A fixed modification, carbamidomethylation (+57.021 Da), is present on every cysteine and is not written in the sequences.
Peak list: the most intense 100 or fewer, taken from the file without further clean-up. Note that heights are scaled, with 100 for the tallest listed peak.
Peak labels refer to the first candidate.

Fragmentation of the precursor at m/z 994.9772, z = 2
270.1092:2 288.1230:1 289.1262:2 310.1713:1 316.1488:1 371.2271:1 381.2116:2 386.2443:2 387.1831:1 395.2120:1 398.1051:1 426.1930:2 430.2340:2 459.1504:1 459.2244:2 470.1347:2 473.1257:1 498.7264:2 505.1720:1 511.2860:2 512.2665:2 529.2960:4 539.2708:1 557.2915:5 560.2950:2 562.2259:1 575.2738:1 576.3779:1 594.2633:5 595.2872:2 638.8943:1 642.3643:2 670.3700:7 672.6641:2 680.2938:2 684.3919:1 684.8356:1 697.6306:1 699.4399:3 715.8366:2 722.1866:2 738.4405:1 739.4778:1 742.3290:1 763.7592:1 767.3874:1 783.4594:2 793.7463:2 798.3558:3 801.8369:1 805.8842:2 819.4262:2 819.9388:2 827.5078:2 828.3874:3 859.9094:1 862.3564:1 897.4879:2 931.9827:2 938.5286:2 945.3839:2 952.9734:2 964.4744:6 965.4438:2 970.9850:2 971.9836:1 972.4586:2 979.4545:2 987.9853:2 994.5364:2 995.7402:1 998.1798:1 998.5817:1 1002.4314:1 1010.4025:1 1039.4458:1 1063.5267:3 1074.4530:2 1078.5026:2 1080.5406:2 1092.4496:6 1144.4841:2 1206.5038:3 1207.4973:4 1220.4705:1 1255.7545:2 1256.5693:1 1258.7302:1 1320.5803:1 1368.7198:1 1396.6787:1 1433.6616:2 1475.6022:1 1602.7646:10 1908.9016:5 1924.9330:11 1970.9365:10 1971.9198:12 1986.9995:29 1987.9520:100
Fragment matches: y2+ +YK 310.17, y4+ +HM[+15.9949] 594.26, y6+ +GF 798.36, y7+ +M[+15.9949] 945.38, y8+ +F 1092.45, y9+ +N 1206.50, y13+ 1602.76, b4+ 387.18, b6+ +GL 557.29, b7+ +L 670.37, b8+ +L 783.46, b9+ +N 897.49, b3-H2O+ 270.11, b5-H2O+ 426.19, b6-H2O+ 539.27, a6+ 529.30
Best candidate: ASEVGLLLNFM[+15.9949]GFHM[+15.9949]YK
Assignment confidence: firm, 99%
Precursor error: -6.9 ppm

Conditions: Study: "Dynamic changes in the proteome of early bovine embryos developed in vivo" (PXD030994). Sampled organism(s): Bos taurus. Embryo pools lysed, reduced, alkylated and Trypsin/LysC digested with PreOmics iST kit; one embryo-equivalent (~300 ng) on Aurora C18 nanoLC column, 120 min gradient, timsTOF Pro DDA-PASEF; spectral counting quantification. Experimental condition: strain: Holstein (donor dams); material: pooled embryos; setting: developed in vivo; time: blastocyst. Protease used: trypsin. Acquisition instrument: timsTOF Pro.